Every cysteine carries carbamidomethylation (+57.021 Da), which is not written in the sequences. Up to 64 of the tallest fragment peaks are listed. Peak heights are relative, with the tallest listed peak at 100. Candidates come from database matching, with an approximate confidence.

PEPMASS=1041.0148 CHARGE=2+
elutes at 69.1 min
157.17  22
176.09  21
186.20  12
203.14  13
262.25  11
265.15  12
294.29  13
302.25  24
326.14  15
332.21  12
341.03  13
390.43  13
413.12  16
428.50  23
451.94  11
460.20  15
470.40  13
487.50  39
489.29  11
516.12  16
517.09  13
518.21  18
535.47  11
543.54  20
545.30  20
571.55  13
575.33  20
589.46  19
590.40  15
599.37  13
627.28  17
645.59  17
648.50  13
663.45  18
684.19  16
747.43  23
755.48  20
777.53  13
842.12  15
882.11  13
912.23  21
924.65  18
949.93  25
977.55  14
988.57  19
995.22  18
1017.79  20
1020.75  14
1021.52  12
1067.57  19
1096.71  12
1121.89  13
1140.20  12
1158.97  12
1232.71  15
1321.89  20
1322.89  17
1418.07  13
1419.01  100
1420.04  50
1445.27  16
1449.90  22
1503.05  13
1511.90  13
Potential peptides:
#1 EMTTEAPTVTATTYPALQR: 90%
Modified residues: none
Formula: C89H145N23O32S
Explained intensity: 27%
Backbone bonds with an ion: 6 of 18
Protein's organism: Deinococcus radiodurans
Order taken from the database: E1-A6, T8-V9, A11-T13, Y14-P15, A16-R19
Annotation:
157.17  22 [?]
176.09  21 [?]
186.20  12 [?]
203.14  13 [?]
262.25  11 [?]
265.15  12 [?]
294.29  13 [?]
302.25  24 [?]
326.14  15 [?]
332.21  12 [?]
341.03  13 [?]
390.43  13 [?]
413.12  16 [?]
428.50  23 [?]
451.94  11 [?]
460.20  15 [?]
470.40  13 [y4-NH3]
487.50  39 [y4]
489.29  11 [?]
516.12  16 [?]
517.09  13 [?]
518.21  18 [?]
535.47  11 [?]
543.54  20 [?]
545.30  20 [?]
571.55  13 [?]
575.33  20 [?]
589.46  19 [?]
590.40  15 [?]
599.37  13 [?]
627.28  17 [?]
645.59  17 [?]
648.50  13 [?]
663.45  18 [b6]
684.19  16 [?]
747.43  23 [y6]
755.48  20 [?]
777.53  13 [?]
842.12  15 [?]
882.11  13 [?]
912.23  21 [?]
924.65  18 [?]
949.93  25 [?]
977.55  14 [?]
988.57  19 [?]
995.22  18 [?]
1017.79  20 [?]
1020.75  14 [y9]
1021.52  12 [?]
1067.57  19 [?]
1096.71  12 [?]
1121.89  13 [y10]
1140.20  12 [?]
1158.97  12 [?]
1232.71  15 [?]
1321.89  20 [y12]
1322.89  17 [y12+i]
1418.07  13 [?]
1419.01  100 [y13]
1420.04  50 [y13+i]
1445.27  16 [?]
1449.90  22 [?]
1503.05  13 [?]
1511.90  13 [?]

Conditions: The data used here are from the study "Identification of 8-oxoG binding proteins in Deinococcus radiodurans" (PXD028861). Taxonomy: Deinococcus radiodurans R1 = ATCC 13939 = DSM 20539. Sample details: strain: R1 (ATCC 13939); material: whole-cell lysate; genotype: wild type; treatment: 8-oxoG-modified RNA bait; medium: TGY; time: harvested at OD600 0.8; extract: RNA affinity pull-down eluate. The digestion used trypsin. Fragmentation was carried out by HCD. Low-resolution MS/MS; allow 0.5 m/z on fragment masses.